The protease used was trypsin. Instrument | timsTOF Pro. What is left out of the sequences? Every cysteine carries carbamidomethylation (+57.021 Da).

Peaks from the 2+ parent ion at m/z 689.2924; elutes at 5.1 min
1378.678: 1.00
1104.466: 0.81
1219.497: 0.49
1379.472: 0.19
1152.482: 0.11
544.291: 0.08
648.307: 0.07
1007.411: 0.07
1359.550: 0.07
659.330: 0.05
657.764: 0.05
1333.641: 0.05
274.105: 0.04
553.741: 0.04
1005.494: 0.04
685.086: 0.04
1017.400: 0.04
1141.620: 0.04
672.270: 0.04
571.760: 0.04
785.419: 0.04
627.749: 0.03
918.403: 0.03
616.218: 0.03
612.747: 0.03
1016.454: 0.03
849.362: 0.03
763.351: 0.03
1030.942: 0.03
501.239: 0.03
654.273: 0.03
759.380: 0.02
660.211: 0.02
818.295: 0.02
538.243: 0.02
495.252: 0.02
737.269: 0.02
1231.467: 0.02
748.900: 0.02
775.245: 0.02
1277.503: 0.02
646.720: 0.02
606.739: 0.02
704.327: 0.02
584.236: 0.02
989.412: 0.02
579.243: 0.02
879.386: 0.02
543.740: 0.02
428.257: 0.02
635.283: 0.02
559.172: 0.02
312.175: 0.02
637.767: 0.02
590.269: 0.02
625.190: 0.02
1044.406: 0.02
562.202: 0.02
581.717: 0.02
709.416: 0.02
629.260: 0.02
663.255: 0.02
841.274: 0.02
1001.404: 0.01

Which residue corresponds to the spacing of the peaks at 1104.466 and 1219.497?
The gap equals 115.031 and corresponds to aspartate (D), which has a residue mass of 115.027.

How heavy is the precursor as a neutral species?
In daltons, 1376.570, from (m/z − 1.00728) × 2.

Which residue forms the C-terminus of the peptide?
The residue is lysine (K).

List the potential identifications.
SADPEDDSDEAVK - almost certain, 99%

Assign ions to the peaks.
b3 = 274.11; y4-H2O = 428.26; y10-H2O++ = 543.74; y6 = 648.31; y7 = 763.35; y9-H2O = 989.41; y9 = 1007.41; y10 = 1104.47; y11 = 1219.50; b12 = 1231.47

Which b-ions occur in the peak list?
b3 and b12.